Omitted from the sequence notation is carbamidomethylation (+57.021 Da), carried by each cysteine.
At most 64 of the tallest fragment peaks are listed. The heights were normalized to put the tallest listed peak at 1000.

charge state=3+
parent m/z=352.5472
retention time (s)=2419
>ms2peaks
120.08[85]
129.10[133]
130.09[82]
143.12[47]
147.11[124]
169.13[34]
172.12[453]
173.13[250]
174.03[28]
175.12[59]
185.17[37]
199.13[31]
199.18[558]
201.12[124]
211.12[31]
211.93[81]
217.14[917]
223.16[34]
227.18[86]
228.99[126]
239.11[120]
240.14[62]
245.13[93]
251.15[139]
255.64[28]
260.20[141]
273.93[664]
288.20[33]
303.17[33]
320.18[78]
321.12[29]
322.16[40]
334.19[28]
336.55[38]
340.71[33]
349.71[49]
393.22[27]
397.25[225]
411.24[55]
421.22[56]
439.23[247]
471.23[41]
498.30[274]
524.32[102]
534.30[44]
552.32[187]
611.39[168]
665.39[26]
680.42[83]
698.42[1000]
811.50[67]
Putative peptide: MLISLTHLK
ID confidence: almost certain
Molecular formula: C48H86N12O12S; Bond coverage: 7 of 8; Measured neutral mass: 1054.620 Da; Residues the ladder does not order: M1-L2
Assignments:
y_6+	698.42
a_2+	217.14
int(LI-CO)	199.18
y_4+	498.30
int(IS-CO)	173.13
int(SLTH)	439.23
y_3+	397.25
y_5+	611.39
y_2+	260.20
int(HL)	251.15
y_1-H2O+	129.10
y_1+	147.11
int(IS)	201.12
int(TH)	239.11
b_2+	245.13
int(LI)	227.18
y_6-H2O+	680.42
y_1-NH3+	130.09
y_7+	811.50
y_6++	349.71
int(HL-CO)	223.16
y_6-H2O++	340.71
y_3++	199.13
int(TH-CO)	211.12

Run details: Conditions of this sample: organism: Metallosphaera javensis and Candidatus Micrarchaeota ARM-1; material: whole cells; treatment: co-culture with symbiont ARM-1. For digestion, trypsin was used. Acquired on Orbitrap Exploris 480 with HCD.